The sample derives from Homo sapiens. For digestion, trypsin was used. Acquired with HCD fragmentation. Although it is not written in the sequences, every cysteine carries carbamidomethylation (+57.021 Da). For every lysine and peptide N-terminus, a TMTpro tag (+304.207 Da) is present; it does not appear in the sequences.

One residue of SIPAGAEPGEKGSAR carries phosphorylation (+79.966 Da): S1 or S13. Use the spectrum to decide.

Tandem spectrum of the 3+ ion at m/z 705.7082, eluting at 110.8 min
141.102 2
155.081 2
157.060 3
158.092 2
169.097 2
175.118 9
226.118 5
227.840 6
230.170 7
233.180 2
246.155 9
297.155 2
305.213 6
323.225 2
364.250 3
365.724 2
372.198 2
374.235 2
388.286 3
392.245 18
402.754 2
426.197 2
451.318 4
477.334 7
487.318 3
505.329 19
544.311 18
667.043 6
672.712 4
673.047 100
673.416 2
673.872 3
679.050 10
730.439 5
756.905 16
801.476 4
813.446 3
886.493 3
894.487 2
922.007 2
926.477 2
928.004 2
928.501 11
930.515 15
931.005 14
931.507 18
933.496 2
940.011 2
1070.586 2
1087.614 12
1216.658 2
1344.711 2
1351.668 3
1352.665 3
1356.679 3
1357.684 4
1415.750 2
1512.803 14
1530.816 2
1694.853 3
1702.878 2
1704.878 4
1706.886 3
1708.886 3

The modification is placed on S13, which gives SIPAGAEPGEKGS[Phospho]AR. S13 fits b1 at 392.245, b2 at 505.329 and b7 at 930.515; the alternative, S1, fails to.

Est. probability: 99%
Peaks accounted for: 175.118 (y1); 246.155 (y2); 392.245 (b1); 505.329 (b2); 673.416 (b4); 730.439 (b5); 801.476 (b6); 930.515 (b7); 158.092 (y1-17); 372.198 (y4-98); 402.754 (y5-98^2+); 1087.614 (y8-98); 544.311 (y8-98^2+); 1216.658 (y9-98); 1344.711 (y11-98); 1415.750 (y12-98); 1512.803 (y13-98); 756.905 (y13-98^2+); 813.446 (y14-98^2+); 487.318 (b2-18); 886.493 (b13-98^2+); 926.477 (b13-18^2+); 922.007 (b14-98^2+); 364.250 (a1); 477.334 (a2); 673.047 (parent-98^3+); 141.102 (internal-PA-28); 155.081 (internal-PG); 169.097 (internal-PA); 226.118 (internal-PAG); 297.155 (internal-PAGA); 426.197 (internal-PAGAE); 305.213 (cleaved tag)